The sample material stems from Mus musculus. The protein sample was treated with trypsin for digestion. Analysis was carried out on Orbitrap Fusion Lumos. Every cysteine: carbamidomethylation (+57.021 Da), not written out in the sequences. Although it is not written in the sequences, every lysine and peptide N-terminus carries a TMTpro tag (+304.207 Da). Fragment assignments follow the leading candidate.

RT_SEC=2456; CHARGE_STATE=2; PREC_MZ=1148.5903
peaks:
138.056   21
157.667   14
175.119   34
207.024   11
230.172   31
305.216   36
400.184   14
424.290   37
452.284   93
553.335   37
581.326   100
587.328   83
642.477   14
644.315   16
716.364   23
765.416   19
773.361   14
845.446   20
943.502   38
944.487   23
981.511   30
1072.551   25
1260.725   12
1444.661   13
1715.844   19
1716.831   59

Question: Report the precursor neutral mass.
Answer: Evaluating 2 × (m/z − 1.00728) gives 2295.166 Da.

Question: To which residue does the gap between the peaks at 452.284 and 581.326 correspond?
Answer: Between the peaks lies a gap of 129.042, matching glutamate (E), for which the residue mass is 129.043.

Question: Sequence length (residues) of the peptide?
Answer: 17 amino acid residues.

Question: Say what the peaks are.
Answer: 175.119 (y1 +R); 587.328 (y5); 716.364 (y6 +E); 943.502 (y8 +VQ); 1072.551 (y9 +E); 1715.844 (y15); 452.284 (b1 +F); 581.326 (b2 +E); 765.416 (b4 +PS); 424.290 (a1); 553.335 (a2); 400.184 (internal-PSSQ); 305.216 (cleaved tag)

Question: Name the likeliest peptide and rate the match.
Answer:
1. FEPSSQMIEVQEGQNLR (prob. 99%)

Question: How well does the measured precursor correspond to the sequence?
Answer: A theoretical m/z of 1148.5818 puts the error at +7.4 ppm.

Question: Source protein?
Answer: BOS complex subunit NOMO1 (Nomo1, Q6GQT9), residues 927 to 943.

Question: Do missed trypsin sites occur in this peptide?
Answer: No, none.

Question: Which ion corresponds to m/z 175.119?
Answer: m/z 175.119 is y1: the last residue (R), charge 1+.